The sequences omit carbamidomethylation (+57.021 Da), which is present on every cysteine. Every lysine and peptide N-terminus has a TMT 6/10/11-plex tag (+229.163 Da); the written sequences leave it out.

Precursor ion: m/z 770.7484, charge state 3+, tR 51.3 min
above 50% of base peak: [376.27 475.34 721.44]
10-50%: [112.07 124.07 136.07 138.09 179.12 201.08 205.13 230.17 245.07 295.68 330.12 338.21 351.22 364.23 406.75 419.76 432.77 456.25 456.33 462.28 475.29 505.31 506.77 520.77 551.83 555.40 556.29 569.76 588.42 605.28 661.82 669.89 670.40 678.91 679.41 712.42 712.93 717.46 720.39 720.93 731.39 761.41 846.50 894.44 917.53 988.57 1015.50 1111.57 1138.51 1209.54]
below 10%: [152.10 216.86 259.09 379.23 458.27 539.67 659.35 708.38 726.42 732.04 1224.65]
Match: LIVS(+79.97)GDDEALAAEEIVK, secure, 99%
Mods: phosphorylation on S4
Precursor mass error: +2.6 ppm
Bonds covered: 12 of 16
Source protein: Phosphocarrier protein HPr (CA_C1820, Q97I34)
Observed mass: 2309.223 Da
Residues whose order the peaks leave open: L1-I2, S4-D6, D7-E8
What each peak is: 376.27 -> y1 | 475.34 -> y2 | 1209.54 -> b9 | 588.42 -> y3 | 230.17 -> whole tag | 717.46 -> y4 | 846.50 -> y5 | 456.33 -> b2 | 917.53 -> y6 | 1111.57 -> b9-H3PO4 | 330.12 -> int(AEE) | 1138.51 -> b8 | 894.44 -> b6 | 555.40 -> b3 | 988.57 -> y7 | 1224.65 -> b10-H3PO4

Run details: The biological material was derived from Clostridium acetobutylicum. Conditions of this sample: medium: P2 fermentation medium. Protein digestion was performed with trypsin. Data were collected with HCD fragmentation on Q Exactive.